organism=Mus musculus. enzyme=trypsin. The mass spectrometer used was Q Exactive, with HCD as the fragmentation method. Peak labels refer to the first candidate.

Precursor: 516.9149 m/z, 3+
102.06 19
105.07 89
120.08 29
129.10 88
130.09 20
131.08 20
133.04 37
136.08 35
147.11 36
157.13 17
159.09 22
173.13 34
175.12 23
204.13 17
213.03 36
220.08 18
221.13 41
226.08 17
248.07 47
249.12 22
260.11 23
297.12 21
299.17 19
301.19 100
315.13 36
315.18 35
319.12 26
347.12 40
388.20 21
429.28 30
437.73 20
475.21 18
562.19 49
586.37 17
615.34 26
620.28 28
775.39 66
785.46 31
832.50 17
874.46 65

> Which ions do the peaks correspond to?
147.11 [y(1) +K] | 204.13 [y(2) +G] | 301.19 [y(3) +P] | 429.28 [y(4) +K] | 775.39 [y(6) +C[+57.0215]W] | 388.20 [y(6)++] | 874.46 [y(7) +V] | 437.73 [y(7)++] | 248.07 [b(2) +SC[+57.0215]] | 562.19 [b(5) +ENA] | 129.10 [y(1)-H2O] | 130.09 [y(1)-NH3] | 220.08 [a(2)] | 297.12 [internal ENA-H2O] | 299.17 [internal NAI] | 315.13 [internal ENA] | 475.21 [internal C[+57.0215]WK] | 102.06 [immonium E] | 133.04 [immonium C(cam)] | 159.09 [immonium W]

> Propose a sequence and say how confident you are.
SC[+57.0215]ENAIVC[+57.0215]WKPGK (prob. 0.99)

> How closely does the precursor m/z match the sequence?
theoretical_mz=516.9148; error=+0.3 ppm.

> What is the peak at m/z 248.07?
That peak, m/z 248.07, is b(2): the first 2 residues (SC), charge 1+.

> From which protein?
Polycomb protein EED (Eed, Q921E6), residues 323 to 335.

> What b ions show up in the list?
b2 and b5.